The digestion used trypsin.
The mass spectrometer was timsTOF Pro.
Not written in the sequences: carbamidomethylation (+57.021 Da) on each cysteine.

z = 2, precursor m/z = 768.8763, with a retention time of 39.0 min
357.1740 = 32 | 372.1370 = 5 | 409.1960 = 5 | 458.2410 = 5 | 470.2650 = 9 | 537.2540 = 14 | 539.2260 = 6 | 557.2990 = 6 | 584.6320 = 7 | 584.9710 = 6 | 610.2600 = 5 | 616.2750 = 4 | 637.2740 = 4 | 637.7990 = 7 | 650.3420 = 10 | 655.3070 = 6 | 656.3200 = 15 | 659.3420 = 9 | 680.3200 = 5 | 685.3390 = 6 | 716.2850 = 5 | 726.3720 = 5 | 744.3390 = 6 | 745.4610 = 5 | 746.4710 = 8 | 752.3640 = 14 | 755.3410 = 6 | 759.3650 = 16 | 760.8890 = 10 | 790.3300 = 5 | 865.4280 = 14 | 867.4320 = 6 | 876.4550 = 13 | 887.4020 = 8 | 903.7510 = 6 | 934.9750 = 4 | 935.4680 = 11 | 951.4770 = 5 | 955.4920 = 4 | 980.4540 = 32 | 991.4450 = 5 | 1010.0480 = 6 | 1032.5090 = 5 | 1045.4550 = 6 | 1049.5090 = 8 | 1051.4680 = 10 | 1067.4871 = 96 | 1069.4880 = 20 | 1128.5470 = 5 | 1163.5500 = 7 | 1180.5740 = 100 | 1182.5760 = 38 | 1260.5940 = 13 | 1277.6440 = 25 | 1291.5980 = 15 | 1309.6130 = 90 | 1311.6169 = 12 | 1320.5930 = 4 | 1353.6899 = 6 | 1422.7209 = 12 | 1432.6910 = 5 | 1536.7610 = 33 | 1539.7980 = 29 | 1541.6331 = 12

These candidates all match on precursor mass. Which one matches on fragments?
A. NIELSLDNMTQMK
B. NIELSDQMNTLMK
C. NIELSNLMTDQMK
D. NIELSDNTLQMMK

Answer: D
Number of matched b and y ions: 9 for A, 11 for B, 9 for C and 15 for D.

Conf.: near certain
Assigned peaks: 357.1740 b3, 409.1960 y3, 470.2650 b4, 537.2540 y4, 557.2990 b5, 650.3420 y5, 655.3070 y11++, 865.4280 y7, 887.4020 b8, 980.4540 y8, 1067.4871 y9, 1128.5470 b10, 1163.5500 y10-NH3, 1180.5740 y10, 1291.5980 y11-H2O, 1309.6130 y11, 1422.7209 y12